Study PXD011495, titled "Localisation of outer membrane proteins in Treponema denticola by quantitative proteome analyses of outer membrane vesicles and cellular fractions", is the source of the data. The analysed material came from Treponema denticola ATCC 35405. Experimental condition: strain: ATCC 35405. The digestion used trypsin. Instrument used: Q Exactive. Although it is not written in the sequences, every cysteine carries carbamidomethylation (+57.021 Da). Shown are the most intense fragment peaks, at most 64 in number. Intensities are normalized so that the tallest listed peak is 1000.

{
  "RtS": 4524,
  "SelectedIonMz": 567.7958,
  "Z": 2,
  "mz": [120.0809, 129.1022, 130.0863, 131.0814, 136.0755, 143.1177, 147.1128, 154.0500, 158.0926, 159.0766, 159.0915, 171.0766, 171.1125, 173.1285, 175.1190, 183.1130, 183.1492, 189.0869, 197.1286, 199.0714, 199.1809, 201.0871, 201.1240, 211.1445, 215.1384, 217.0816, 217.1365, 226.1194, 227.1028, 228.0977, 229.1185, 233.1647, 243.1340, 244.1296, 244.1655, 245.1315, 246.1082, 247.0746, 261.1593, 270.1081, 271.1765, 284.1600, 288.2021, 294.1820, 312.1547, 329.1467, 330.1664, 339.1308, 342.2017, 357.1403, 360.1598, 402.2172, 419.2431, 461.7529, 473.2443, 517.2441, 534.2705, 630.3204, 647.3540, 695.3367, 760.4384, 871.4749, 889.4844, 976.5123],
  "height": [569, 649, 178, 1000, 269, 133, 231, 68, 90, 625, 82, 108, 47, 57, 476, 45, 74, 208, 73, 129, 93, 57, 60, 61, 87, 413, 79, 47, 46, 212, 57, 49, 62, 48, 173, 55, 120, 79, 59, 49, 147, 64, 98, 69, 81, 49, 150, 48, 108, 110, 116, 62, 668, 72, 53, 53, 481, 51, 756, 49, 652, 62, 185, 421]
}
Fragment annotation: {"175.12": "y1", "288.20": "y2", "419.24": "y3", "534.27": "y4", "647.35": "y5", "760.44": "y6", "889.48": "y7", "976.51": "y8", "159.08": "b2", "246.11": "b3", "158.09": "y1-NH3", "271.18": "y2-NH3", "402.22": "y3-NH3", "517.24": "y4-NH3", "871.47": "y7-H2O", "228.10": "b3-H2O", "357.14": "b4-H2O", "131.08": "a2", "189.09": "int. SE-CO", "199.07": "int. SE-H2O", "201.12": "int. LD-CO", "215.14": "int. EL-CO", "217.08": "int. SE", "217.14": "int. MI-CO", "229.12": "int. LD", "243.13": "int. EL", "245.13": "int. MI", "247.07": "int. DM", "312.15": "int. SEL-H2O", "330.17": "int. SEL", "342.20": "int. LLD", "360.16": "int. LDM", "473.24": "int. LLDM"}
Assignment: SASELLDMIR
Estimated confidence: 99%
Close rivals: -
Modifications: none
Mass error: +1.8 ppm
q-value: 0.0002
Protein: Outer membrane lipoprotein BamD-like domain-containing protein (TDE_1498, Q73ML0)
Location: 408-417
Organism: Treponema denticola
Measured neutral mass: 1133.577 Da
Order taken from the database: S1-A2